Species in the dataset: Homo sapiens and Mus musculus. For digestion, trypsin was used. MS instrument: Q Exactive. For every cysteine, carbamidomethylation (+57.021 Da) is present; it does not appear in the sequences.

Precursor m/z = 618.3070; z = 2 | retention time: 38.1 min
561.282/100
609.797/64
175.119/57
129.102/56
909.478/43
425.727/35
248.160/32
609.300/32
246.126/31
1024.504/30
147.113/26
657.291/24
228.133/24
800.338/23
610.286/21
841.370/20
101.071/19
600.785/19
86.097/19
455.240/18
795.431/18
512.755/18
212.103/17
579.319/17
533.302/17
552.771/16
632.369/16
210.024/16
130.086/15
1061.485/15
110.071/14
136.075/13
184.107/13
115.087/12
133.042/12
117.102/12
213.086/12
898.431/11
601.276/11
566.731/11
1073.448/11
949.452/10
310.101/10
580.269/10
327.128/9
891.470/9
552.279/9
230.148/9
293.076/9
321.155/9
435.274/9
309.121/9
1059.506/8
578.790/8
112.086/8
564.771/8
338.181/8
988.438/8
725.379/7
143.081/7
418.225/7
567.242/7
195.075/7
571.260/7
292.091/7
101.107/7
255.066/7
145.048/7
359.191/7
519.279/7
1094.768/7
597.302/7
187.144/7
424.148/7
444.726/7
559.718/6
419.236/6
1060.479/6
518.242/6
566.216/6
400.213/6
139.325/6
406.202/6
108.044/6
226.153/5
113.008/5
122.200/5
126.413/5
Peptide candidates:
1. NPDNYVRETK (0.99)
Modified residues: none
Calculated mass: 1234.5942 Da
Error: +4.2 ppm
Share of listed intensity explained: 50%
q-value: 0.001
Precursor neutral mass: 1234.599 Da
Residues whose order the peaks leave open: R7-E8
Interpreted peaks: 101.11 [imm K], 112.09 [imm R-NH3], 129.10 [y1-H2O], 130.09 [y1-NH3], 136.08 [imm Y], 147.11 [y1], 184.11 [a2], 195.08 [b2-NH3], 212.10 [b2], 213.09 [internal-PD], 230.15 [y2-H2O], 248.16 [y2], 309.12 [b3-H2O], 310.10 [b3-NH3], 327.13 [b3], 359.19 [y3-H2O], 419.24 [internal-YVR], 424.15 [b4-NH3], 455.24 [y7++], 512.76 [y8++], 533.30 [y4], 552.28 [y9-H2O++], 552.77 [y9-NH3++], 561.28 [y9++], 609.30 [prec-H2O++], 609.80 [prec-NH3++], 632.37 [y5], 795.43 [y6], 891.47 [y7-H2O], 909.48 [y7], 988.44 [b8], 1024.50 [y8]